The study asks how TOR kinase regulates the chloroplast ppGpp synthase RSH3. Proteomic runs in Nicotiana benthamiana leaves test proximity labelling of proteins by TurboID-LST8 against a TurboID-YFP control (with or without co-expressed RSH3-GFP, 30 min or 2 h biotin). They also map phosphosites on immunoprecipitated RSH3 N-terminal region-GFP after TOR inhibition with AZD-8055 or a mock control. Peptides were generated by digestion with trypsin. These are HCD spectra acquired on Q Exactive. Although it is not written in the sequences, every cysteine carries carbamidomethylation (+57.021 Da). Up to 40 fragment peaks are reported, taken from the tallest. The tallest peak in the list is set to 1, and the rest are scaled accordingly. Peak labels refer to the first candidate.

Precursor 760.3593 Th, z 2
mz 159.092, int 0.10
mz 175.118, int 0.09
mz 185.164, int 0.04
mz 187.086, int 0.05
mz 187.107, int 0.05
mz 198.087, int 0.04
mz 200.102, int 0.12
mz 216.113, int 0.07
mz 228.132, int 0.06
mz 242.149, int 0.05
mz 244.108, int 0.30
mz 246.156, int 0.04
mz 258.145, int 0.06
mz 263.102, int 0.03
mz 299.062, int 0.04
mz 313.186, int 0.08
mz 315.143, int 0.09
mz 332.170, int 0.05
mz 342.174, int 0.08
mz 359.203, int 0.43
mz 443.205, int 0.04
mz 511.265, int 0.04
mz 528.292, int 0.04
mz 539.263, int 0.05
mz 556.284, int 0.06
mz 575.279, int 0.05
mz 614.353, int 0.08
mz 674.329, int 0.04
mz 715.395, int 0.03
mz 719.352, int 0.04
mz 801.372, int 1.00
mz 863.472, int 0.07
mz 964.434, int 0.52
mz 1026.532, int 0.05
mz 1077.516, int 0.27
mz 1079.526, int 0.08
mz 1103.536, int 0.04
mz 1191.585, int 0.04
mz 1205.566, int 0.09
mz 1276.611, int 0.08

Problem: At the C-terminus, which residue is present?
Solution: Arginine, symbol R.

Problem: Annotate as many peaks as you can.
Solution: 175.118 -> y1 +R; 359.203 -> y3 +PS; 575.279 -> y5 +TD; 801.372 -> y7 +PE; 964.434 -> y8 +Y; 1077.516 -> y9 +L; 539.263 -> y9(2+); 1205.566 -> y10 +Q; 1276.611 -> y11 +A; 244.108 -> b2 +GW; 315.143 -> b3 +A; 443.205 -> b4 +Q; 556.284 -> b5 +L; 719.352 -> b6 +Y; 342.174 -> y3-17; 216.113 -> a2; 528.292 -> a5; 200.102 -> internal AQ; 242.149 -> internal QL; 313.186 -> internal AQL; 159.092 -> immonium W

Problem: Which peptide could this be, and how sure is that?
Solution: GWAQLYPETDPSR
Estimated probability: 99%
Close rivals: -

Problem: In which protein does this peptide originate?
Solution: Methylenetetrahydrofolate reductase (J7EQ04, Nicotiana sylvestris), residues 551 to 563; it is shared, with other genes numbering 3.